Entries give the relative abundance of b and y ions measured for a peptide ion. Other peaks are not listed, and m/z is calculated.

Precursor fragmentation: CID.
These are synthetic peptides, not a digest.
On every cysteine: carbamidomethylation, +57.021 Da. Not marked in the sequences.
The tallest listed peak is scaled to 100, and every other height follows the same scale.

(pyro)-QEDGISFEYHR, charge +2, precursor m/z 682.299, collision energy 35
241.08(7) <b2>
312.18(7) <y2>
356.11(5) <b3>
413.13(31) <b4>
419.70(6) <y6^2>
475.24(22) <y3>
476.24(6) <y7^2>
504.75(27) <y8^2>
526.21(11) <b5>
562.26(7) <y9^2>
595.24(9) <b10^2>
604.28(25) <y4>
613.25(10) <b6>
751.35(30) <y5>
838.38(100) <y6>
889.36(2) <b8>
951.47(2) <y7>
1189.48(6) <b10>

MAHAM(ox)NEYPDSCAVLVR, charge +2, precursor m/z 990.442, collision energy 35
340.14(6) <b3>
387.27(8) <y3>
411.18(7) <b4>
486.34(3) <y4>
557.38(4) <y5>
558.22(6) <b5>
672.26(5) <b6>
717.41(5) <y6>
785.36(2) <y13^2>
797.31(1) <b14^2>
801.30(21) <b7>
804.44(42) <y7>
889.40(87) <y15^2>
903.39(1) <b16^2>
919.47(6) <y8>
924.92(6) <y16^2>
964.37(47) <b8>
1016.52(100) <y9>
1061.42(1) <b9>
1176.44(16) <b10>
1179.58(45) <y10>
1263.48(1) <b11>
1308.63(11) <y11>
1422.67(18) <y12>
1423.51(16) <b12>
1494.54(2) <b13>
1569.70(13) <y13>
1593.61(7) <b14>
1640.74(12) <y14>
1706.70(3) <b15>
1805.77(7) <b16>

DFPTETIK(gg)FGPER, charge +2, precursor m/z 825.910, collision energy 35
360.16(1) <b3>
401.21(7) <y3>
458.24(19) <y4>
531.29(1) <y8^2>
590.25(2) <b5>
595.81(2) <y9^2>
597.30(1) <b9^2>
605.30(25) <y5>
646.34(2) <y10^2>
674.33(1) <b11^2>
691.29(3) <b6>
694.86(100) <y11^2>
738.85(1) <b12^2>
768.40(31) <y12^2>
804.38(10) <b7>
847.44(20) <y6>
960.53(7) <y7>
1046.52(8) <b8>
1061.57(13) <y8>
1190.62(5) <y9>
1193.58(8) <b9>
1250.61(6) <b10>
1291.66(2) <y10>
1347.66(1) <b11>
1388.72(2) <y11>
1476.70(2) <b12>

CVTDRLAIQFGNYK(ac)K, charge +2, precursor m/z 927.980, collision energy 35
317.22(19) <y2>
361.15(2) <b3>
465.25(4) <b8^2>
476.18(7) <b4>
480.28(50) <y3>
520.28(3) <y8^2>
529.28(12) <b9^2>
555.80(3) <y9^2>
594.32(19) <y4>
602.81(2) <b10^2>
631.32(2) <b11^2>
632.28(31) <b5>
651.35(55) <y5>
688.34(19) <b12^2>
690.39(100) <y11^2>
745.37(44) <b6>
747.91(61) <y12^2>
769.87(24) <b13^2>
798.41(99) <y6>
816.40(79) <b7>
1039.56(49) <y8>
1057.55(65) <b9>
1110.59(15) <y9>
1204.61(72) <b10>
1223.68(58) <y10>
1261.64(22) <b11>
1375.68(46) <b12>
1379.78(14) <y11>
1538.74(44) <b13>
1595.85(8) <y13>
1708.85(22) <b14>

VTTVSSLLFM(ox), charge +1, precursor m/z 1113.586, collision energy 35
313.12(3) <y2>
401.24(5) <b4>
426.21(8) <y3>
488.27(5) <b5>
539.29(20) <y4>
626.32(16) <y5>
688.39(26) <b7>
713.35(44) <y6>
801.47(61) <b8>
812.42(11) <y7>
913.47(25) <y8>
948.54(100) <b9>

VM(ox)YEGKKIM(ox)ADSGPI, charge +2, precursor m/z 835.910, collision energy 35
373.21(14) <y4>
649.81(100) <b11^2>
706.31(29) <y7>
712.86(86) <y13^2>
721.84(43) <b13^2>
786.38(43) <y14^2>
947.49(29) <y9>
965.51(29) <b8>
1112.55(14) <b9>
1132.60(43) <y11>
1298.61(43) <b11>
1424.71(29) <y13>
1442.67(29) <b13>

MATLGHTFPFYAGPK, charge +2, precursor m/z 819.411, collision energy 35
244.17(2) <y2>
301.19(7) <y3>
304.13(9) <b3>
372.22(11) <y4>
390.21(2) <y7^2>
417.22(2) <b4>
430.21(2) <b8^2>
474.24(4) <b5>
478.74(2) <b9^2>
514.27(1) <y9^2>
535.29(10) <y5>
582.80(45) <y10^2>
611.30(49) <b6>
633.80(1) <b11^2>
667.85(36) <y12^2>
669.32(1) <b12^2>
682.36(4) <y6>
712.34(32) <b7>
718.37(53) <y13^2>
753.89(11) <y14^2>
779.41(81) <y7>
859.41(23) <b8>
926.48(86) <y8>
956.47(2) <b9>
1027.52(100) <y9>
1103.53(8) <b10>
1164.58(48) <y10>
1221.61(60) <y11>
1266.60(9) <b11>
1334.69(7) <y12>
1337.63(14) <b12>
1394.66(9) <b13>
1435.74(1) <y13>
1491.71(2) <b14>

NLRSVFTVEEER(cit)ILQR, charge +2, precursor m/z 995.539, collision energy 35
384.24(24) <b3>
416.26(19) <y3>
459.26(3) <b8^2>
471.27(9) <b4>
523.79(6) <b9^2>
529.35(66) <y4>
537.28(1) <y8^2>
570.34(9) <b5>
586.82(2) <y9^2>
588.31(2) <b10^2>
686.43(23) <y5>
710.88(3) <y11^2>
717.40(16) <b6>
731.37(1) <b12^2>
760.41(4) <y12^2>
803.93(4) <y13^2>
815.47(37) <y6>
818.45(7) <b7>
881.98(22) <y14^2>
908.48(6) <b15^2>
917.52(43) <b8>
938.52(19) <y15^2>
944.52(47) <y7>
1046.56(87) <b9>
1073.56(11) <y8>
1172.63(6) <y9>
1175.61(67) <b10>
1273.67(8) <y10>
1304.65(100) <b11>
1420.74(19) <y11>
1519.81(3) <y12>
1574.82(8) <b13>
1606.84(19) <y13>
1687.90(6) <b14>
1815.96(11) <b15>